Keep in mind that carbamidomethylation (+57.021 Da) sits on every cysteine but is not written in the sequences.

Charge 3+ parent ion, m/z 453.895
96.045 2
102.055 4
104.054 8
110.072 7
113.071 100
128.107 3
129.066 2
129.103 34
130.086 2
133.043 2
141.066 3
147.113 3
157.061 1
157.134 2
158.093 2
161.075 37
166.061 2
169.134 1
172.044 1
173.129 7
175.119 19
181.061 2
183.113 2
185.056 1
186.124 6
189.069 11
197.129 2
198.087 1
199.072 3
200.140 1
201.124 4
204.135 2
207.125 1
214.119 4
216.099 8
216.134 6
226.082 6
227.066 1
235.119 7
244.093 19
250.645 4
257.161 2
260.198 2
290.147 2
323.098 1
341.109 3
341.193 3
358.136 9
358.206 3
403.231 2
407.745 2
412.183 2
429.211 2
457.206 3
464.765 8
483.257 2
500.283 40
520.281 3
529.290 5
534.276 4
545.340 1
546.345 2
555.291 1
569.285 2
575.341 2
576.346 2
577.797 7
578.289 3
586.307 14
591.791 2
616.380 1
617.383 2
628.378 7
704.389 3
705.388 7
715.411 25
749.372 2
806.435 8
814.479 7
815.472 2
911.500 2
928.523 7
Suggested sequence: GMNENVSKPLDR
Certainty: confident, 99%
Mods: none
Calculated mass: 1358.6612 Da
Share of listed intensity explained: 43%
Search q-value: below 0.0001
From protein: Octaprenyl diphosphate synthase (Pden_2031, A1B3M9)
Residues: 2-13
Measured neutral mass: 1358.663 Da
Order taken from the database: G1-M2
Peak assignments: 500.283 y4+, 161.075 a2+, 715.411 y6+, 175.119 y1+, 586.307 y10++, 189.069 b2+, 358.136 internal NEN, 104.054 Imm-M, 464.765 y8++, 928.523 y8+, 577.797 y10-NH3++, 814.479 y7+, 628.378 y5+, 529.290 y9++, 102.055 Imm-E, 250.645 y4++, 457.206 internal NENV, 520.281 y9-H2O++, 358.206 y6++, 403.231 y3+, 407.745 y7++, 290.147 y2+, 911.500 y8-NH3+, 483.257 y4-NH3+, 158.093 y1-NH3+

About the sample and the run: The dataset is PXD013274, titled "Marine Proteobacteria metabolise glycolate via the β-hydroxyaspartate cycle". Organism(s): Paracoccus denitrificans PD1222. The sample: strain: PD1222; material: cells; time: mid-exponential phase; extract: SDS lysate, tryptic peptides (SP3). Digest: trypsin. MS used: Q Exactive.